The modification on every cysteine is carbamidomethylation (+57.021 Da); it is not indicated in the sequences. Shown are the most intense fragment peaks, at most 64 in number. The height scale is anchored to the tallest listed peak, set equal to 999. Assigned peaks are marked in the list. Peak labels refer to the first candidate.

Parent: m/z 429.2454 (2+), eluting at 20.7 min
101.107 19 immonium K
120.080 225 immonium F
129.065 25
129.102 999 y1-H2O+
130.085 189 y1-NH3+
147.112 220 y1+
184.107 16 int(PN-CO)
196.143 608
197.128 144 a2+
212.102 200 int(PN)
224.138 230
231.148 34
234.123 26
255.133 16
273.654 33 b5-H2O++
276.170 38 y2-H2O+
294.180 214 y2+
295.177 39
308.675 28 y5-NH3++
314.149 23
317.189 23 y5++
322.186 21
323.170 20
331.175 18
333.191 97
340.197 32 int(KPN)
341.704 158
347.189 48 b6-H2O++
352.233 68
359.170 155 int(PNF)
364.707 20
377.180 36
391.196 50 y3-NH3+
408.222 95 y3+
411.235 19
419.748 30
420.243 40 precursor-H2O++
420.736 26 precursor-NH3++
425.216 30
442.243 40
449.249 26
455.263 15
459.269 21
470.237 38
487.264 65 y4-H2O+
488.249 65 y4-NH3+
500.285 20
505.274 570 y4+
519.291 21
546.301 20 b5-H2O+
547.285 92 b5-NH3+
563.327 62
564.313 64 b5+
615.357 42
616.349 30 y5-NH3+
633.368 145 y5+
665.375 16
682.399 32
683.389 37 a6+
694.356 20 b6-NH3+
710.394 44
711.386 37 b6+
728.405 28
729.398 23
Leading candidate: (-17.03)-QIKPNFK
Confidence in the match: 99%
Close rivals: none
Modified residues: cyclisation to pyroglutamate on the N-terminus
Chemical formula: C41H64N10O10
Calculated mass: 856.4807 Da
Share of listed intensity explained: 67%
Bonds covered: 5 of 6
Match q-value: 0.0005
Protein: Isoleucine--tRNA ligase (ileS, A5FM29)
Position in protein: 964-970
Taxon: Flavobacterium johnsoniae
Measured neutral mass: 856.476 Da
Order not shown by the fragments: Q1-I2

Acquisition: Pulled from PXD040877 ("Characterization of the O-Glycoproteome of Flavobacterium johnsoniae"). Source species: Flavobacterium johnsoniae UW101. Recorded for this sample: strain: UW101; material: soluble fraction; extract: SDS-PAGE gel bands, trypsin digest. The digest was prepared with trypsin. Which instrument? Orbitrap Fusion Lumos.